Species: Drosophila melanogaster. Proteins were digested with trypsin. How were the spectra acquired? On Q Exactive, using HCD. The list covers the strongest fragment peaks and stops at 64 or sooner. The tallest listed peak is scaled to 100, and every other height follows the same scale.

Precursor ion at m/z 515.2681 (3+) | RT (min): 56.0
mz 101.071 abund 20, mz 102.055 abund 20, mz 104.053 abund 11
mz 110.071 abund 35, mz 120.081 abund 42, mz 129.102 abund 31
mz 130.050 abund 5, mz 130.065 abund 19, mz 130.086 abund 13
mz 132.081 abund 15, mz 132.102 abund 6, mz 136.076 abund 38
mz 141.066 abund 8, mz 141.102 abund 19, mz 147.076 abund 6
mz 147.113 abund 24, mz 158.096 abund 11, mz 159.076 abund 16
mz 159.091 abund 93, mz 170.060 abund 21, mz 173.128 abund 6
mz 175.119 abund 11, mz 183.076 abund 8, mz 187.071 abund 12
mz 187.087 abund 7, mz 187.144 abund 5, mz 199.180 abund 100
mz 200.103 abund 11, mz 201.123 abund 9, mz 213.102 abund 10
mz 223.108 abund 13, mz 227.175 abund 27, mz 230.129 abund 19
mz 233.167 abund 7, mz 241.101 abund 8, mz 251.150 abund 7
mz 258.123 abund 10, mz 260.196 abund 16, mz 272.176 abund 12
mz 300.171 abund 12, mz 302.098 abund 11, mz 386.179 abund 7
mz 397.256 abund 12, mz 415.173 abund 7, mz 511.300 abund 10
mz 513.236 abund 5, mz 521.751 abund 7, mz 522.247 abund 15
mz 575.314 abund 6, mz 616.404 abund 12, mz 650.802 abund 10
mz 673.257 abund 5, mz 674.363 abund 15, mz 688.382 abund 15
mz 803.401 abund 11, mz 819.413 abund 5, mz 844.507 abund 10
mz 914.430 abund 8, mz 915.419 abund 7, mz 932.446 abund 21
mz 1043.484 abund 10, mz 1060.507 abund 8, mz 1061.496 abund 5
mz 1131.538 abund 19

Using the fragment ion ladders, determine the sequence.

Precursor m/z 515.2681 at 3+ works out to 1542.782 Da neutral mass.

Start at 19.018 (water plus a proton) and follow the y series from the C-terminus:
y1 147.113: +128.095 = K
y2 260.196: +113.083 = L/I
y3 397.256: +137.060 = H
y4 511.300: +114.044 = N
y5 674.363: +163.063 = Y
y6 803.401: +129.038 = E
y7 932.446: +129.045 = E
y8 1060.507: +128.061 = Q
y9 1131.538: +71.031 = A
Whole peptide (MH+) minus the last y ion: 412.25 = a stretch of undetermined residues

These steps get as far as (412.25 Da)AQEEYNHLK, leaving the gaps open. Read L as L or I.

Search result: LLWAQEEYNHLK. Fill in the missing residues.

412.25 = LLW (calculated 412.247)
Total: 1542.783 Da calculated, 1542.782 Da from the precursor.

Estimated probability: 99%
Fragment matches: 147.11 (y1); 260.20 (y2); 397.26 (y3); 511.30 (y4); 674.36 (y5); 803.40 (y6); 932.45 (y7); 1060.51 (y8); 1131.54 (y9); 227.18 (b2); 129.10 (y1-H2O); 130.09 (y1-NH3); 914.43 (y7-H2O); 915.42 (y7-NH3); 1043.48 (y8-NH3); 521.75 (y8-H2O^2); 522.25 (y8-NH3^2); 650.80 (y10-NH3^2); 199.18 (a2); 200.10 (internal AQ); 230.13 (internal WA-CO); 251.15 (internal HL); 258.12 (internal WA); 272.18 (internal LW-CO); 300.17 (internal LW); 386.18 (internal WAQ); 415.17 (internal YNH); 101.07 (imm Q); 102.06 (imm E); 110.07 (imm H); 136.08 (imm Y); 159.09 (imm W)